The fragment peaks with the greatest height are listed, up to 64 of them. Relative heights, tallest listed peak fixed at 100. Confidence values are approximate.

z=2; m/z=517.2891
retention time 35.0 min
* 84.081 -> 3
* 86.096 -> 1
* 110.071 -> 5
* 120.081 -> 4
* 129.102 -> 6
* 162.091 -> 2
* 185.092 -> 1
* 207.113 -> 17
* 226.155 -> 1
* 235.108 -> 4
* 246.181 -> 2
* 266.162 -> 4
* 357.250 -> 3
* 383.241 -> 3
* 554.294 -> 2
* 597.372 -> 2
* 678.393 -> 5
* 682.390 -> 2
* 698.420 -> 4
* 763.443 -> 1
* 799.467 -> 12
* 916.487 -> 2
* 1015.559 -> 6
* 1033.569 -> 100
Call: SFTTTIHKV (confidence 0.99)
PTMs: none
Precursor error: +3.1 ppm
Intensity explained: 83%
Protein: Mitotic spindle assembly checkpoint protein MAD2A (MAD2L1, Q13257)
Residues whose order the peaks leave open: S1-F2, T5-I6
Fragment ions:
imm K-NH3: 84.081
imm L/I: 86.096
imm H: 110.071
imm F: 120.081
a2: 207.113
b2: 235.108
y2: 246.181
y3: 383.241
y5: 597.372
y6: 698.420
y7: 799.467
b8: 916.487
precursor: 1033.569

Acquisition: Biological source: Homo sapiens. Sample details: run type: fraction series; strain: SK-N-MC expressing HLA-A*02:01; material: cells; health: Ewing sarcoma; treatment: untreated; extract: HLA class I peptides (bb7.2 immunoprecipitation); fraction: 6. The analysis was done without digesting the sample with a protease. Data acquired on Orbitrap Fusion.